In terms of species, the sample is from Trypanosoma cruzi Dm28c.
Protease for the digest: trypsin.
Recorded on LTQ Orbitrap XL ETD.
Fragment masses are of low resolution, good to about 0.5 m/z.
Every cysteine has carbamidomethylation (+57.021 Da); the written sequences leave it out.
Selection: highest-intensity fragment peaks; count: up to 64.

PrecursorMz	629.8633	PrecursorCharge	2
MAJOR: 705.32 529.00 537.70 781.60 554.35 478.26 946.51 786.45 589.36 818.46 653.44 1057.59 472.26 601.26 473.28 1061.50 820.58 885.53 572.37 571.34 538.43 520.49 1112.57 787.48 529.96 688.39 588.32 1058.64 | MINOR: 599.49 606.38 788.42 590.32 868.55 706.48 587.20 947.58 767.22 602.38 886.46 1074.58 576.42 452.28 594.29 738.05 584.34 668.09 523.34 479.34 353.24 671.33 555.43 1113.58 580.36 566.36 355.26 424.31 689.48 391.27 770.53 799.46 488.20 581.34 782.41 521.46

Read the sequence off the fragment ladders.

Taking the precursor at m/z 629.8633 with its charge of 2+, we get a neutral mass of 1257.712 Da.

Beginning at water plus a proton (19.018), read the y ions from the C-terminus:
y? 391.27: +372.25 = perhaps W + W
y? 478.26: +86.99 = S
y? 606.38: +128.12 = K/Q
y? 705.32: +98.94 = V
y? 818.46: +113.14 = L/I
y? 946.51: +128.05 = K/Q
y? 1074.58: +128.07 = K/Q
MH+ exceeds the last y ion by 184.14, corresponding to possibly A + L/I, or P + S (order not shown)

b series, N-terminal residue first, counted from a proton (1.007):
b? 554.35: +553.34 = a gap that this step does not resolve
b? 653.44: +99.09 = V
b? 868.55: +215.11 = possibly K/Q + S, or N + T (order not shown)
b? 1112.57: +244.02 = possibly D + E, or F + P, or L/I + M, or M(+15.99) + P (order not shown)
From the end of the b ladder to the whole peptide (MH+, less water): 128.14 = K/Q

Putting the steps together: (184.14 Da)(K/Q)(K/Q)LV(K/Q)S(244.02 Da)(K/Q). This is not a full sequence. I and L are not distinguished.

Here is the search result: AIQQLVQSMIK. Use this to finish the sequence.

184.14 Da is AI, whose residues add up to 184.121.
244.02 Da is MI, whose residues add up to 244.125.
Its calculated mass is 1257.711 Da, and the precursor gives 1257.712.

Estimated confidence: almost certain, 99%
Interpreted peaks: y_6^2 at 353.24, y_3 at 391.27, y_4 at 478.26, y_4 M+1 at 479.34, y_9^2 at 537.70, b_5 at 554.35, b_5 M+1 at 555.43, y_5-18 at 588.32, y_10^2 at 594.29, y_5 at 606.38, b_6 at 653.44, y_6-17 at 688.39, y_6 at 705.32, y_6 M+1 at 706.48, y_7 at 818.46, b_8 at 868.55, y_8 at 946.51, y_8 M+1 at 947.58, y_9-17 at 1057.59, y_9-17 M+1 at 1058.64, y_9 at 1074.58, b_10 at 1112.57, b_10 M+1 at 1113.58